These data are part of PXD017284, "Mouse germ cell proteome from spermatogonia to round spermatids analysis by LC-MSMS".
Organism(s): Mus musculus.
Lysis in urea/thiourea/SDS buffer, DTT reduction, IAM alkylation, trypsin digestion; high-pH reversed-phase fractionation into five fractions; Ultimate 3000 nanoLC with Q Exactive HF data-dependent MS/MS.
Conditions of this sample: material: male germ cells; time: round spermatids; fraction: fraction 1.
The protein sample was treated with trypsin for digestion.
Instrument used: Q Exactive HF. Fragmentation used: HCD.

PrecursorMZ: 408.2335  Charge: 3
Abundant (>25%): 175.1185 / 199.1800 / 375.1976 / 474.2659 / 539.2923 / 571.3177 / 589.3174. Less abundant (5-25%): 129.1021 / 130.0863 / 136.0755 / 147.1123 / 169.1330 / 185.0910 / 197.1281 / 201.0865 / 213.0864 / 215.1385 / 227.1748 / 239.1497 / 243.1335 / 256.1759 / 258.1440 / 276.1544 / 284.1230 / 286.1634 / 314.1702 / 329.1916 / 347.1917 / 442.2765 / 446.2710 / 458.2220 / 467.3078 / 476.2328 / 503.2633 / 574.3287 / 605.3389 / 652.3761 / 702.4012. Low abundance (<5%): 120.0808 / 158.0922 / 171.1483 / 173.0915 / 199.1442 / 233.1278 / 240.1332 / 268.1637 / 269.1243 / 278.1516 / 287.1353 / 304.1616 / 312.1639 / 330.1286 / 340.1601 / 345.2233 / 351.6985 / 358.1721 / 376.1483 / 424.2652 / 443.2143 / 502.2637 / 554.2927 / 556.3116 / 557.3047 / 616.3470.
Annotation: 539.2923 [b5] | 571.3177 [y5] | 474.2659 [y4] | 375.1976 [y3] | 175.1185 [y1] | 239.1497 [b2-NH3] | 652.3761 [b6] | 286.1634 [y5^2+] | 256.1759 [b2] | 284.1230 [int(PAD)] | 158.0922 [y1-NH3] | 358.1721 [y3-NH3] | 554.2927 [y5-NH3] | 424.2652 [b4] | 268.1637 [int(PVA)] | 287.1353 [y2-NH3] | 304.1616 [y2] | 120.0808 [b2-NH3^2+]
Rank 1: VRPADIPVAER
Certainty: 0.99
Other candidates: n/a
Precursor mass error: -3.5 ppm
Explained intensity: 41%
From protein: BTB/POZ domain-containing protein KCTD19 (Kctd19, Q562E2)
Measured neutral mass: 1221.679 Da
Residues whose order the peaks leave open: V1-R2, P3-A4